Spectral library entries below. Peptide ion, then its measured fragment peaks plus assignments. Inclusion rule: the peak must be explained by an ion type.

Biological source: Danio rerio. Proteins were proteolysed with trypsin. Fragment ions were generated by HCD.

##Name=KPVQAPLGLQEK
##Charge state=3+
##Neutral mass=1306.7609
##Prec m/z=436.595
M/Z,RelativeIntensity,label
143.118,989,internal LG-CO
147.113,1367,y1
169.134,381,internal PV-CO
171.113,630,internal LG
183.150,1578,internal PL-CO
197.129,437,internal PV
211.145,430,internal PL
226.156,806,b2
227.145,1110,b4²⁺
240.099,520,internal QE-H2O
242.150,291,internal LQ
258.109,889,internal QE
258.146,977,y2-H2O
262.664,664,b5²⁺
268.166,383,internal PLG
276.156,1064,y2
299.172,1111,internal VQA
307.214,743,b3-H2O
311.190,704,b6²⁺
325.188,1019,internal PVQ
325.225,1113,b3
386.204,1334,y3-H2O
387.187,1787,y3-NH3
392.733,1327,y7²⁺
396.225,1014,internal PVQA
404.215,1128,y3
428.214,480,internal GLQE
453.283,1791,b4
496.325,778,a5
506.310,646,b5-H2O
507.293,2219,b5-NH3
517.300,806,y4
524.320,10000,b5
574.321,7949,y5
621.375,291,b6
687.405,3235,y6
784.458,1917,y7
791.480,342,b8
//
How sure: 0.99

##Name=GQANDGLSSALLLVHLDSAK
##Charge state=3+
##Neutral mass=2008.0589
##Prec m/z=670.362
M/Z,RelativeIntensity,label
158.093,776,a2
169.061,5854,b2-NH3
171.113,578,internal GL
186.088,10000,b2
201.124,503,y2-NH3
218.151,508,y2
228.099,1187,internal SSA-H2O
230.078,1642,internal ND
240.099,493,b3-NH3
246.109,672,internal SSA
257.125,1702,b3
287.100,1669,internal NDG
301.115,510,internal AND
305.183,1174,y3
335.681,599,y6²⁺
350.219,569,internal LVH
354.142,479,b4-NH3
358.138,818,internal ANDG
359.193,837,internal LSSA
366.178,461,internal HLD
400.185,469,internal NDGL
420.210,1521,y4
441.759,498,y8²⁺
469.169,670,b5-NH3
498.299,503,y9²⁺
533.294,1917,y5
633.877,529,y12²⁺
634.378,652,y12²⁺ M+1
677.392,1427,y13²⁺
762.448,546,y15²⁺
762.948,556,y15²⁺ M+1
769.423,4788,y7
882.507,5225,y8
995.591,4329,y9
1108.676,3123,y10
1179.709,1565,y11
1266.746,1719,y12
1353.780,3218,y13
//
How sure: 0.99

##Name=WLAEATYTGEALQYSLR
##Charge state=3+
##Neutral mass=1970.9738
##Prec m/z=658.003
M/Z,RelativeIntensity,label
157.134,1250,internal LA-CO
159.092,2522,imm. W
173.093,922,internal AT
175.119,2629,y1
185.129,1015,internal LA
187.072,2034,internal GE
201.088,1407,internal AE
201.124,948,internal SL
272.124,650,internal AEA
272.177,3474,a2
288.119,735,internal TGE
288.205,839,y2
300.171,2345,b2
313.187,925,internal ALQ
375.237,2908,y3
500.251,991,b4
538.300,8198,y4
649.334,2169,y5-NH3
654.328,1377,b6-H2O
666.359,10000,y5
779.444,5469,y6
850.484,4395,y7
975.468,741,b9-H2O
979.528,1166,y8
1036.538,4138,y9
1137.590,1693,y10
//
How sure: 0.99

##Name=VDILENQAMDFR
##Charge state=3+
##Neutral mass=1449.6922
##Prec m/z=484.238
M/Z,RelativeIntensity,label
158.093,341,y1-NH3
175.119,1484,y1
187.108,820,a2
199.181,739,internal IL-CO
201.124,2018,internal DI-CO
215.103,1534,b2
215.140,562,internal LE-CO
226.083,1346,internal EN-H2O
227.176,586,internal IL
229.119,906,internal DI
235.108,404,internal DF-CO
243.110,454,internal NQ
243.134,893,internal LE
244.094,400,internal EN
263.103,175,internal DF
300.192,298,a3
305.162,805,y2-NH3
318.112,175,internal AMD
322.188,10000,y2
328.188,2974,b3
342.203,429,internal DIL
356.219,196,internal ILE
357.178,312,internal LEN
375.174,350,y6-H2O²⁺
413.276,381,a4
420.189,256,y3-NH3
437.215,2284,y3
441.272,802,b4
471.245,180,internal DILE
542.319,189,a5
568.256,3657,y4
570.314,557,b5
639.293,3213,y5
684.359,274,b6
750.325,722,y6-NH3
767.354,516,y6
812.420,251,b7
864.371,352,y7-NH3
881.394,539,y7
993.411,462,y8-NH3
1010.441,610,y8
1106.499,220,y9-NH3
1123.524,235,y9
//
How sure: 0.99

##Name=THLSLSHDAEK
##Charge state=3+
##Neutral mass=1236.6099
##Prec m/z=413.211
M/Z,RelativeIntensity,label
129.103,5454,y1-H2O
130.087,4346,y1-NH3
147.113,4143,y1
159.077,534,internal DA-CO
173.129,3276,internal LS-CO
187.072,684,internal DA
201.124,1602,internal LS
211.120,1479,a2
221.104,1415,b2-H2O
223.156,1216,internal HL-CO
225.099,1182,internal SH
239.115,10000,b2
251.151,1743,internal HL
253.094,1119,internal HD
258.146,900,y2-H2O
276.157,942,y2
300.144,2549,y5²⁺
334.654,557,y6-H2O²⁺
338.184,1019,internal HLS
340.126,1066,internal SHD
343.659,1699,y6²⁺
347.193,1875,y3
352.198,2603,b3
379.529,3979,y10³⁺
388.707,665,b7²⁺
400.202,829,y7²⁺
407.208,677,precursor-H2O³⁺
411.164,1186,internal SHDA
421.220,1142,b4-H2O
434.712,535,y8-H2O²⁺
437.216,798,b8-H2O²⁺
439.232,1252,b4
443.719,1616,y8²⁺
446.221,2396,b8²⁺
453.174,1134,internal HDAE
462.221,3477,y4
481.741,1093,b9²⁺
500.260,677,y9²⁺
552.316,726,b5
599.281,2347,y5
639.346,563,b6
686.311,4695,y6
799.396,1501,y7
886.429,3142,y8
//
How sure: 0.99